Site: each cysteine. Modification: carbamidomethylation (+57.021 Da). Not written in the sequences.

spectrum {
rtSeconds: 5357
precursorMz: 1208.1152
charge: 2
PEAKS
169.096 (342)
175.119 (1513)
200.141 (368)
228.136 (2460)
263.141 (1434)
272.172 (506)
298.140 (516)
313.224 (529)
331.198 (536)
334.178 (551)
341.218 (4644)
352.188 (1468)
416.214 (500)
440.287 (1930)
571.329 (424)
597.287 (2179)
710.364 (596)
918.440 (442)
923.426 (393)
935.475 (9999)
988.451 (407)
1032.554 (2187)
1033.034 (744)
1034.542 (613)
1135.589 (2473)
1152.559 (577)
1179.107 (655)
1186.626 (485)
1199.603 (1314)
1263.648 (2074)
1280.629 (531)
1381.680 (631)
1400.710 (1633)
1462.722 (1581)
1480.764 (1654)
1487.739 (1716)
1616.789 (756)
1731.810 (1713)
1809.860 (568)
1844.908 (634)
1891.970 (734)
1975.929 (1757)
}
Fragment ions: 175.119 = y1, 597.287 = y5, 710.364 = y6, 935.475 = y8, 1034.542 = y9, 1135.589 = y10, 1263.648 = y11, 1400.710 = y12, 1487.739 = y13, 1616.789 = y14, 1731.810 = y15, 1844.908 = y16, 1975.929 = y17, 228.136 = b2, 341.218 = b3, 440.287 = b4, 571.329 = b5, 1152.559 = b10, 1280.629 = b11, 1381.680 = b12, 1480.764 = b13, 918.440 = y8-NH3, 1462.722 = b13-H2O, 200.141 = a2, 313.224 = a3, 1199.603 = precursor-NH3^2+
Ranked matches:
1) NLLVMLDESHQTVPQIGAMYR | 0.99
PTMs: none | Molecular formula: C105H171N29O32S2 | Calculated monoisotopic mass: 2414.2086 Da | Bond coverage: 15 of 20 | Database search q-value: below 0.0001 | Protein match: UvrABC system protein B (uvrB, Q1D922) | Neutral mass: 2414.216 Da | Residues whose order the peaks leave open: N1-L2, P14-Q15, G17-Y20

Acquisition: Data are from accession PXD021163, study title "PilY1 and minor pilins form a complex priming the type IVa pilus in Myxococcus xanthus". The biological material was derived from Myxococcus xanthus DK 1622. Sample conditions: strain: DK1622 derivative. The proteins underwent trypsin digestion. Tandem mass spectra were obtained on Q Exactive.